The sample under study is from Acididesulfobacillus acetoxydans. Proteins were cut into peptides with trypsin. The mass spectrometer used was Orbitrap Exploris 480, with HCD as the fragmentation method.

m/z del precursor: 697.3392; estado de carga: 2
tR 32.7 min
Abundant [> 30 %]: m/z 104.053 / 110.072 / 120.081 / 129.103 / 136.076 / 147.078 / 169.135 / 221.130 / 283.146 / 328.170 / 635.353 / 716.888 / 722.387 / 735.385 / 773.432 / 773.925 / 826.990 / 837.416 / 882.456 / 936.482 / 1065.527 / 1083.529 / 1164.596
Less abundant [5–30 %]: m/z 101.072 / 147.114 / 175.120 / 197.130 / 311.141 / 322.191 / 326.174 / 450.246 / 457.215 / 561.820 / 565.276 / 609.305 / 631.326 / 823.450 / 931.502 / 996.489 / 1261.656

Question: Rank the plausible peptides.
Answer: FYSNFGLDFQR (prob. 0.99)

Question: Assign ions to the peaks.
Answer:
136.076: Y immonium
1083.529: y9+
120.081: F immonium
283.146: a2+
1065.527: y9-H2O+
735.385: y6+
882.456: y7+
996.489: y8+
175.120: y1+
311.141: b2+
450.246: y3+
565.276: y4+
101.072: Q immonium
Probably mixed in: MPVEVDIASEFR (2+, m/z 696.85): y2+ 322.191, b3+ 328.170, b4+ 457.215, y5+ 609.305, y6+ 722.387, y7+ 837.416, y8+ 936.482, y10+ 1164.596, y11+ 1261.656